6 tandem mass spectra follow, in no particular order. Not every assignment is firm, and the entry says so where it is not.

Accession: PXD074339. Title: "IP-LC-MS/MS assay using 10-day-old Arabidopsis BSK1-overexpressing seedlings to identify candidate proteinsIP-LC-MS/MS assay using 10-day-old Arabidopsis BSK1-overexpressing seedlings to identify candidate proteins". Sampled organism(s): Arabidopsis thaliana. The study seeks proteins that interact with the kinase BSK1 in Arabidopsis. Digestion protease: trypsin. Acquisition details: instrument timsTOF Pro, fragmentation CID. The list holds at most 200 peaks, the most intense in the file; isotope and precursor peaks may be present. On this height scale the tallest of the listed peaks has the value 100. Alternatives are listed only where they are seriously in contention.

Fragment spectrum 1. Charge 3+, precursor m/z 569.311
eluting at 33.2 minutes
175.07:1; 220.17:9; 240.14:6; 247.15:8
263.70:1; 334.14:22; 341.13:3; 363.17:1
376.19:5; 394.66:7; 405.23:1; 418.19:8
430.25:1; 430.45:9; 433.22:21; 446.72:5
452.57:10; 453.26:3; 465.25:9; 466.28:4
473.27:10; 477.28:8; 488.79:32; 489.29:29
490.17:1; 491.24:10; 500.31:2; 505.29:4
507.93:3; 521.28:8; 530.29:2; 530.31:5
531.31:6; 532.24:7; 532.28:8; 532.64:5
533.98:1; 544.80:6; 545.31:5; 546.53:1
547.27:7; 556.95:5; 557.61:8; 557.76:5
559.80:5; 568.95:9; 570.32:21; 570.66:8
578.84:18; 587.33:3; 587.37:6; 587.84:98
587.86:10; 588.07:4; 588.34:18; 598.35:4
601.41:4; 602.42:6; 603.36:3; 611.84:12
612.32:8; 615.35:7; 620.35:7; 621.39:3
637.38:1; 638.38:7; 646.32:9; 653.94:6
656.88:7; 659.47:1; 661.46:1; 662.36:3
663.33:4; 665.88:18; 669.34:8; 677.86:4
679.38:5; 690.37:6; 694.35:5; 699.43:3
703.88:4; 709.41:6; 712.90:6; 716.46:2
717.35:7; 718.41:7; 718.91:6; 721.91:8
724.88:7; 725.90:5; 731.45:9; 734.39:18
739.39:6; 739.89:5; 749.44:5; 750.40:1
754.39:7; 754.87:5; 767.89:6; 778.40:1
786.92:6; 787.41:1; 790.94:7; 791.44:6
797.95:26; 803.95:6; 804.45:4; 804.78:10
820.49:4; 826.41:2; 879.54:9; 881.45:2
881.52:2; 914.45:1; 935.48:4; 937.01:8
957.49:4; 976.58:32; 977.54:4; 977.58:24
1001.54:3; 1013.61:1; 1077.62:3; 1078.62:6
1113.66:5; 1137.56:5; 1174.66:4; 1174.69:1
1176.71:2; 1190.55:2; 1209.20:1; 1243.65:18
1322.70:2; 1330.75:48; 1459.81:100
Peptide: VFEGVPTPYDK[Carbamidomethyl]IKR
Confidence: 0.40
Alternative assignments: VFEGVPTPYDKIK[Carbamidomethyl]R [0.30]; none of these [0.30]
Fragment assignments, taking the likeliest candidate:
247.15 → b(2)
334.14 → int. FEG
376.19 → b(3)
433.22 → b(4)
488.79 → y(7)(2+)
489.29 → y(7)(2+)+i
530.31 → y(8)-18(2+)
532.28 → b(5)
578.84 → y(9)-18(2+)
587.84 → y(9)(2+)
588.34 → y(9)(2+)+i
601.41 → y(4)
637.38 → y(10)(2+)
656.88 → y(11)-18(2+)
665.88 → y(11)(2+)
699.43 → y(5)-17
716.46 → y(5)
803.95 → y(13)(2+)
804.45 → y(13)(2+)+i
976.58 → y(7)
977.58 → y(7)+i
1077.62 → y(8)
1174.66 → y(9)
1330.75 → y(11)
1459.81 → y(12)

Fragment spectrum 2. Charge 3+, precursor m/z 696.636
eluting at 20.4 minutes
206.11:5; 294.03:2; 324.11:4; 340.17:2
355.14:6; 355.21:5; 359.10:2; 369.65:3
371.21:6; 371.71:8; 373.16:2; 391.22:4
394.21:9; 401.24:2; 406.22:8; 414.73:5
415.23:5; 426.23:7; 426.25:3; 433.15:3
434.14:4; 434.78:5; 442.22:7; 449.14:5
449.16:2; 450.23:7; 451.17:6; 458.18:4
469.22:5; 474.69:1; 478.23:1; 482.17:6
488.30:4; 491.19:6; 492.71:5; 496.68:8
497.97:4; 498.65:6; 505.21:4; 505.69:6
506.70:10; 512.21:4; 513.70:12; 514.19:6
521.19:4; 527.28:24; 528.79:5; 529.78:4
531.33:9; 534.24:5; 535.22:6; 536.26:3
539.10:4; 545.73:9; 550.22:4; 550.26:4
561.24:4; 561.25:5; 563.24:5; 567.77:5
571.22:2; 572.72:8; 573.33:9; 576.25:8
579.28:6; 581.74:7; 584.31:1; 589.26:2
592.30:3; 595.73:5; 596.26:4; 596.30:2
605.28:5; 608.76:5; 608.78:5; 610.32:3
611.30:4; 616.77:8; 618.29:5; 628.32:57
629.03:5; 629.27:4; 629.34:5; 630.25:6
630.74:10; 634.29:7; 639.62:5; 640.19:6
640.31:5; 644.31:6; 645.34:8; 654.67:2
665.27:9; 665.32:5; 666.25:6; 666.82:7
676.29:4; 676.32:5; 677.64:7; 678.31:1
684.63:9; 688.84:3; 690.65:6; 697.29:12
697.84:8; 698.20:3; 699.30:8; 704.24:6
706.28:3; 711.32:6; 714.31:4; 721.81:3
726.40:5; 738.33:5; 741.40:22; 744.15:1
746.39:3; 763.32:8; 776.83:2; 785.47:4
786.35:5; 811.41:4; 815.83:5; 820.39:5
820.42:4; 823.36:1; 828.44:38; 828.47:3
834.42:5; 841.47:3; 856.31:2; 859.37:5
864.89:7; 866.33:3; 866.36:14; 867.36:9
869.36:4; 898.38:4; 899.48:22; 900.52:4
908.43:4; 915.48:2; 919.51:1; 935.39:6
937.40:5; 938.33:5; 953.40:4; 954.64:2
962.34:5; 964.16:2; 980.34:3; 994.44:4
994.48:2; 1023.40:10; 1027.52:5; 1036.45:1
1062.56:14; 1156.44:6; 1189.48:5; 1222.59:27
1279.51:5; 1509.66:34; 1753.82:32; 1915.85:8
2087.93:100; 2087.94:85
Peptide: GNYDKC[Carbamidomethyl]QC[Carbamidomethyl]YASLTTHGGR
Confidence: 0.90
Alternative assignments: -
Intensity explained: 38%
Peptide ends: one end was not made by the enzyme
Fragment assignments:
369.65 → b(6)(2+)
371.21 → y(7)(2+)
414.73 → y(8)(2+)
426.23 → y(4)
433.15 → b(4)-17
450.23 → y(9)(2+)
513.70 → b(8)(2+)
527.28 → y(5)
561.24 → b(5)-17
610.32 → y(6)-18
611.30 → y(6)-17
628.32 → y(6)
630.74 → b(10)(2+)
639.62 → y(16)(3+)
665.27 → b(11)-18(2+)
666.82 → y(12)-18(2+)
677.64 → y(17)(3+)
690.65 → parent-18(3+)
721.81 → b(12)-18(2+)
741.40 → y(7)
811.41 → y(8)-17
828.44 → y(8)
866.36 → b(7)
867.36 → b(7)+i
899.48 → y(9)
1062.56 → y(10)
1222.59 → y(11)
1753.82 → y(15)
2087.93 → parent

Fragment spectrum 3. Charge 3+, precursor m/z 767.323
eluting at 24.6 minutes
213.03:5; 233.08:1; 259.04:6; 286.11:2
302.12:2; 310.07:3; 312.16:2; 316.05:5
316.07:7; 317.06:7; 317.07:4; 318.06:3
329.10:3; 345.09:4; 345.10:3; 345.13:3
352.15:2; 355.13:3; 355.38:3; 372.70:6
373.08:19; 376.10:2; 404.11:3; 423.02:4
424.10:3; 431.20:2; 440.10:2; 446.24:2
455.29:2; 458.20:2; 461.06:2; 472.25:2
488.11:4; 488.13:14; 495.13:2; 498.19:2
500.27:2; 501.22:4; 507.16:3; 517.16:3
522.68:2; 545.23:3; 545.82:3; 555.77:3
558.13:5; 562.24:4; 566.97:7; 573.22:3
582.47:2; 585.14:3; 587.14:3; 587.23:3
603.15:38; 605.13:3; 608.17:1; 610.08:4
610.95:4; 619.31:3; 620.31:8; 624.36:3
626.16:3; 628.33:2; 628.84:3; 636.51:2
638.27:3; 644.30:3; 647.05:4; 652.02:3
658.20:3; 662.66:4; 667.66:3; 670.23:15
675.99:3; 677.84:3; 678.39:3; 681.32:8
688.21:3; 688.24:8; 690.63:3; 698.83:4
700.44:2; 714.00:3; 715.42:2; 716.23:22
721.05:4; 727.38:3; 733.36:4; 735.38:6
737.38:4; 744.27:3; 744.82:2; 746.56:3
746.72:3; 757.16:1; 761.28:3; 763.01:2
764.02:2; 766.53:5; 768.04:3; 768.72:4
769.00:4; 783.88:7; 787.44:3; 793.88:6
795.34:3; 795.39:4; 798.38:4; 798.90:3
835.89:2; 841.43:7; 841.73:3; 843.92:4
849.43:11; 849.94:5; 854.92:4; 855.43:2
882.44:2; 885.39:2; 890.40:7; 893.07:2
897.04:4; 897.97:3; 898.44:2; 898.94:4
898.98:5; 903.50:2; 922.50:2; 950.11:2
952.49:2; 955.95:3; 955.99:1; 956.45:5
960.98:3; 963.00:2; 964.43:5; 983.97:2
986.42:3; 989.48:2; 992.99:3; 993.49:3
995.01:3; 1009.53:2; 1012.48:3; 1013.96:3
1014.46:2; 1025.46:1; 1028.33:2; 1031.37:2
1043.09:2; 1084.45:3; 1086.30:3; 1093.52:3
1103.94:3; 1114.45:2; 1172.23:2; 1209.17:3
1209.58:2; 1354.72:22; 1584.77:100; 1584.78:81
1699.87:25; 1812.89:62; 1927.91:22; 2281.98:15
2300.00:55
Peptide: C[Pyro-carbamidomethyl]DGGDDIDDVQSHSTDEPVKK
Confidence: 0.40
Alternative assignments: none of these [0.60]
Fragment assignments:
259.04 → b(2)
316.07 → b(3)
345.09 → a(4)
373.08 → b(4)
458.20 → int. DDVQ
488.11 → b(5)
555.77 → y(10)-17(2+)
585.14 → b(6)-18
603.15 → b(6)
619.31 → y(11)-18(2+)
628.33 → y(11)(2+)
677.84 → y(12)(2+)
681.32 → y(19)(3+)
688.24 → a(7)
715.42 → y(6)
716.23 → b(7)
735.38 → y(13)(2+)
783.88 → y(14)-18(2+)
849.43 → y(15)(2+)
898.44 → y(16)-17(2+)
898.94 → y(16)-17(2+)+i
903.50 → y(8)
955.95 → y(17)-17(2+)
956.45 → y(17)-17(2+)+i
983.97 → y(18)-18(2+)
1012.48 → y(19)-18(2+)
1354.72 → y(12)
1584.77 → y(14)
1812.89 → y(16)
1927.91 → y(17)
2300.00 → parent

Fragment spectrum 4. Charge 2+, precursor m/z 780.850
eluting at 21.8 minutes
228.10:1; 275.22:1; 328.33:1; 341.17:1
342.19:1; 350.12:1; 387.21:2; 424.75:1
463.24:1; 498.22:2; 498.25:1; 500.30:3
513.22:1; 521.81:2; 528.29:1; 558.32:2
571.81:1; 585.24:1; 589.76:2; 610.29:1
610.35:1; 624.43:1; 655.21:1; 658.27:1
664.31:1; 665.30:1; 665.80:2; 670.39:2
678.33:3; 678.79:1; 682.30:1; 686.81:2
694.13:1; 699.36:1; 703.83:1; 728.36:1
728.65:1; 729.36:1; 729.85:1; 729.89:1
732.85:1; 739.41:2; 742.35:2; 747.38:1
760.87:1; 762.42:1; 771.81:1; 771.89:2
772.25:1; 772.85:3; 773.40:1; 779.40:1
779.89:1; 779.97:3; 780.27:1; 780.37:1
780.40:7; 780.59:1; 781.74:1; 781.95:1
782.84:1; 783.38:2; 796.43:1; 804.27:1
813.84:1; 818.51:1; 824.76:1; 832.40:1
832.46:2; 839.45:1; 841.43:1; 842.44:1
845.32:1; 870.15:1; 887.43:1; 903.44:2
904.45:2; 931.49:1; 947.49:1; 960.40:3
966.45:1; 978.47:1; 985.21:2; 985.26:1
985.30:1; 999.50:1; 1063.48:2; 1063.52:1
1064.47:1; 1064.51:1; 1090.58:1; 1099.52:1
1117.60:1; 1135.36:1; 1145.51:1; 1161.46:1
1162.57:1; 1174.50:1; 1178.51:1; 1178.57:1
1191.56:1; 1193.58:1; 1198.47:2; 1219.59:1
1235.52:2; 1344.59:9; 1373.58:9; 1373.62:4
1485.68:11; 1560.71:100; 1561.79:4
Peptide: RTEITC[Carbamidomethyl]AAC[Carbamidomethyl]DGHLG
Confidence: 0.60
Alternative assignments: none of these [0.40]
Fragment assignments:
498.22 → y(5)
589.76 → b(10)(2+)
658.27 → y(6)
832.40 → b(7)
903.44 → b(8)
904.45 → b(8)+i
1063.48 → b(9)
1161.46 → b(10)-17
1174.50 → y(11)
1178.51 → b(10)
1235.52 → b(11)
1485.68 → b(13)
1560.71 → parent

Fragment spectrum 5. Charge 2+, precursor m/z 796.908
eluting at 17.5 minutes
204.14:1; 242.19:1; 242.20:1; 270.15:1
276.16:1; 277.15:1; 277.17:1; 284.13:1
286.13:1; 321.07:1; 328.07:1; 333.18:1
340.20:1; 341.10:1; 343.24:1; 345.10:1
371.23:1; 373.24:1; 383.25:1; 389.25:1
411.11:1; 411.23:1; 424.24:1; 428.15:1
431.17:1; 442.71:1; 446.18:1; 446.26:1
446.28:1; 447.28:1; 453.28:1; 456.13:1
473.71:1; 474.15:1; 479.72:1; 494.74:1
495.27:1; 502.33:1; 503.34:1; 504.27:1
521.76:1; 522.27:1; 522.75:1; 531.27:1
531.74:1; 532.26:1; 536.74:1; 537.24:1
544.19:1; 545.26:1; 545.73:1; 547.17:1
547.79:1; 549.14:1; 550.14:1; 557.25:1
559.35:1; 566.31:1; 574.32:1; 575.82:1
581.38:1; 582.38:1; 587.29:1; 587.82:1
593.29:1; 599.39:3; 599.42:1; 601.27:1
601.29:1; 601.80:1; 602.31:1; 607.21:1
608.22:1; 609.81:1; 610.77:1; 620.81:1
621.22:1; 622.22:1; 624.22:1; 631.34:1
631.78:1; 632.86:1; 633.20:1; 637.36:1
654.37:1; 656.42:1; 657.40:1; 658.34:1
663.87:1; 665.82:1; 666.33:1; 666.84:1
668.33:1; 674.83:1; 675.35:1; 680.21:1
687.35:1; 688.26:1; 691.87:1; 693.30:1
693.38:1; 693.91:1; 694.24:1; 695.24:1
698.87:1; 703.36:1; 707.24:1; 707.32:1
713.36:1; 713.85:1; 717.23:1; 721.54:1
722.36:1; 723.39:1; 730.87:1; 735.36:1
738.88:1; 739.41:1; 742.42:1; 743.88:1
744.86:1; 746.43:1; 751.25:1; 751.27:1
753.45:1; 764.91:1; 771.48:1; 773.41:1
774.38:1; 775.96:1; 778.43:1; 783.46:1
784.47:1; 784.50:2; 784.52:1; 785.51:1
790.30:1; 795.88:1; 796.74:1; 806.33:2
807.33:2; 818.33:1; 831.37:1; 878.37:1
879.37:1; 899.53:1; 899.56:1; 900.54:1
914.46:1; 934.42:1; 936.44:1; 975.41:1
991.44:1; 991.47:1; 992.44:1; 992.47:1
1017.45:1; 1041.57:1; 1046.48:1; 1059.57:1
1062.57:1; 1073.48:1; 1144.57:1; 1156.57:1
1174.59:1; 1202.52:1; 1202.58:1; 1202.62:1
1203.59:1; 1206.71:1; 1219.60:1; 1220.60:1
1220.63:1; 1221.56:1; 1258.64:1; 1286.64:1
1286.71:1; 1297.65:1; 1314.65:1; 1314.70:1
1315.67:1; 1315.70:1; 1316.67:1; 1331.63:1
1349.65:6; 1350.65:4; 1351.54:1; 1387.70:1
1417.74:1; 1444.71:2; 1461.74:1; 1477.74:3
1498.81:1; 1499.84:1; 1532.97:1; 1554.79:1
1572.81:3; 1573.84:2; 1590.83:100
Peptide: LQFLNDVNEEEIK via the M+2 peak
Confidence: 0.85
Alternative assignments: none of these [0.15]
Intensity explained: 13%
Fragment assignments:
371.23 → y(3)-18
389.25 → y(3)
479.72 → y(8)-17(2+)
536.74 → y(9)-17(2+)
545.26 → y(9)(2+)
593.29 → y(10)-17(2+)
601.80 → y(10)(2+)
666.33 → y(11)-18(2+)
713.36 → b(6)-18
1202.58 → b(10)
1203.59 → b(10)+i
1331.63 → b(11)
1349.65 → y(11)
1350.65 → y(11)+i
1444.71 → b(12)
1477.74 → y(12)

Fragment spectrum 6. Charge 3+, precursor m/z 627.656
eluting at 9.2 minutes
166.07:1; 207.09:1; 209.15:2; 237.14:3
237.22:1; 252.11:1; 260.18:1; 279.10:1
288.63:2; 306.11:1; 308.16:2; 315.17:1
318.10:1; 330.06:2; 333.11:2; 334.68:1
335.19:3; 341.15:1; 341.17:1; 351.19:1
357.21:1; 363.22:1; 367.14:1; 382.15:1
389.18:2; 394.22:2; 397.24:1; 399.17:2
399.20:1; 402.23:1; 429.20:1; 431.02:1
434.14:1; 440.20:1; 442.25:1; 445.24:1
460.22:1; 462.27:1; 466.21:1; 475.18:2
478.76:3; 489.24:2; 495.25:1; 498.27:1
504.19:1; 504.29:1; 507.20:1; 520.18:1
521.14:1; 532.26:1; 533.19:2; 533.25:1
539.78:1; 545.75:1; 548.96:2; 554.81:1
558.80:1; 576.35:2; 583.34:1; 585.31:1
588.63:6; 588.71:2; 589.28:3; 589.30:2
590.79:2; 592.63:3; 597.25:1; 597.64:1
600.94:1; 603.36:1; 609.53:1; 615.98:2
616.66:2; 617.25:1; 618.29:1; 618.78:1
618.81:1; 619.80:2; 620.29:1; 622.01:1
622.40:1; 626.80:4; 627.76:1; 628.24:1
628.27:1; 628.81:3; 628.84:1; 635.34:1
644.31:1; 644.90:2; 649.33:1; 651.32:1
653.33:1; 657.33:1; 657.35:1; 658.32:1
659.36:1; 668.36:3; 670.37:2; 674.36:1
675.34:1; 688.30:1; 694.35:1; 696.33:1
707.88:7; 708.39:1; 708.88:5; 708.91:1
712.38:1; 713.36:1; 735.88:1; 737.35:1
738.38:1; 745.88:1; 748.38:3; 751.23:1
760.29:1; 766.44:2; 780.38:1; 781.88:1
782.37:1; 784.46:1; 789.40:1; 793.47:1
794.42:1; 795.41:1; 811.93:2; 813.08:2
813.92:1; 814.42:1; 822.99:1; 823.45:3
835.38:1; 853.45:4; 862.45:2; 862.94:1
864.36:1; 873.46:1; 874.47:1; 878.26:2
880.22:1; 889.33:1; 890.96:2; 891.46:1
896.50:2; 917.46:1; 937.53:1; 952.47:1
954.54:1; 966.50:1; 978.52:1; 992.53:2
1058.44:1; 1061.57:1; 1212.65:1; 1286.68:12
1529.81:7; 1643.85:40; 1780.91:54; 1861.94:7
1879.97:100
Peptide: VHNDKPGHVVESSYRR via the M+1 peak
Confidence: 0.99
Alternative assignments: -
Intensity explained: 55%
Fragment assignments:
237.14 → b(2)
334.68 → y(5)(2+)
367.14 → int. HND
399.20 → y(6)(2+)
466.21 → b(4)
498.27 → y(8)(2+)
651.32 → y(5)-17
668.36 → y(5)
707.88 → y(12)(2+)
708.39 → y(12)(2+)+i
748.38 → b(7)
780.38 → y(6)-17
813.92 → y(14)-17(2+)
814.42 → y(14)-17(2+)+i
890.96 → y(15)(2+)
966.50 → b(9)-18
978.52 → y(8)-17
1286.68 → y(11)
1529.81 → y(13)
1643.85 → y(14)
1780.91 → y(15)
1879.97 → parent